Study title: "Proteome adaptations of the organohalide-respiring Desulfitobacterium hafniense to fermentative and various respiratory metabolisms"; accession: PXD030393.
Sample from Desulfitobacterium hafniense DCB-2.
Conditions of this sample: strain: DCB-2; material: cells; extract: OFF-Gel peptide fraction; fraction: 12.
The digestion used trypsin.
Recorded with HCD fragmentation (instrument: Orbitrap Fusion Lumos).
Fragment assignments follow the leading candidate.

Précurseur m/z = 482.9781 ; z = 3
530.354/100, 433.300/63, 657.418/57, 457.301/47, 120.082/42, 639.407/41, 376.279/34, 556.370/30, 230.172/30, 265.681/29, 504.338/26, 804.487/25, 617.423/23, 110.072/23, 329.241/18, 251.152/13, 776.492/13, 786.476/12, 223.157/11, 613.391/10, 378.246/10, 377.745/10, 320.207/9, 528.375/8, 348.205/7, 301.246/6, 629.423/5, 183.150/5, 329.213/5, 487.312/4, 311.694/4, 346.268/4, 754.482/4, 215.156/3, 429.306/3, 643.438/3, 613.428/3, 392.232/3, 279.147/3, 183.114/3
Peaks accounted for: y3 530.354; y2 433.300; b4 657.418; b2 457.301; immonium F 120.082; b4-H2O 639.407; y1 376.279; b3 556.370; intact tag 230.172; y3²⁺ 265.681; b5 804.487; b1 329.241; a5 776.492; b5-H2O 786.476; a3 528.375; a1 301.246; a4 629.423; a2 429.306; y4 643.438
Best match: [+229.1629]-VQVTFLPGK[+229.1629]
Confidence in the match: secure, 99%
Theoretical neutral mass: 1445.9012 Da | Precursor mass error: +7.8 ppm | From protein: Ferredoxin (Dhaf_3310, B8G2H8) | Residues: 2-10 | Order taken from the database: none